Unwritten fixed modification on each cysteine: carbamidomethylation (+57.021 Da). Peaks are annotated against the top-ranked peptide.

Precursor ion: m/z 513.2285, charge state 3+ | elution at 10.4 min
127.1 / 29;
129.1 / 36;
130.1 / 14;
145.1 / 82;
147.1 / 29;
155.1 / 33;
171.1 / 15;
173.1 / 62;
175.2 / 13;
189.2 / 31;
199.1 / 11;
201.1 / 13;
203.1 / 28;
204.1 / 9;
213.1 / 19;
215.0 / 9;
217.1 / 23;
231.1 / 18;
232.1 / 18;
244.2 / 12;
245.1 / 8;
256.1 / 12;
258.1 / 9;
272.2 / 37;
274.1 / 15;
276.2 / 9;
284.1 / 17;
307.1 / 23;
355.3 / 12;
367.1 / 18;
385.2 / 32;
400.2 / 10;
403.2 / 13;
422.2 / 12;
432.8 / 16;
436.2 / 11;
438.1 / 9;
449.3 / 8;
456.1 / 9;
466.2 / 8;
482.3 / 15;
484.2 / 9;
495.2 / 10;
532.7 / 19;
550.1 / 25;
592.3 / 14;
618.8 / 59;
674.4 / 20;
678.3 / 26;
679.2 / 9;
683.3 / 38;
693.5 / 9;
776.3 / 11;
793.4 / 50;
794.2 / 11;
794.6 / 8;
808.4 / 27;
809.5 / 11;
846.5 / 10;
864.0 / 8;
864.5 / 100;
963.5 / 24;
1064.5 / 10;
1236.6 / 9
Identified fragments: 147.1 y(1), 276.2 y(2), 436.2 y(3), 550.1 y(4), 678.3 y(5), 793.4 y(6), 864.5 y(7), 432.8 y(7)^2, 963.5 y(8), 482.3 y(8)^2, 1064.5 y(9), 532.7 y(9)^2, 1236.6 y(11), 618.8 y(11)^2, 683.3 y(12)^2, 173.1 b(2), 674.4 b(7), 129.1 y(1)-H2O, 258.1 y(2)-H2O, 776.3 y(6)-NH3, 155.1 b(2)-H2O, 284.1 b(3)-H2O, 145.1 a(2), 274.1 a(3), 456.1 b(5)-H2O or y(12)^3, 679.2 y(5) iso1, 794.2 y(6) iso1
Putative IDs:
1. ATEGDTVADKNCEK (99%)
Mods: only the fixed ones | Elemental formula: C60H100N18O27S | Calculated monoisotopic mass: 1536.6726 Da | Intensity explained: 57% | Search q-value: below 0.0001 | Taxon: Prymnesium parvum | Neutral mass: 1536.664 Da | Stretches of unproven order: A1-T2, G4-D5

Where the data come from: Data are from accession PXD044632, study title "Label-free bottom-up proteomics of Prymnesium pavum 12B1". Sample from Prymnesium parvum. Recorded for this sample: strain: 12B1; material: lyophilized cell pellet; extract: tryptic peptides (urea/SDS lysate). Digested with trypsin. Which instrument and fragmentation? Orbitrap Fusion and HCD. The fragment scans are low resolution (about ±0.5 m/z).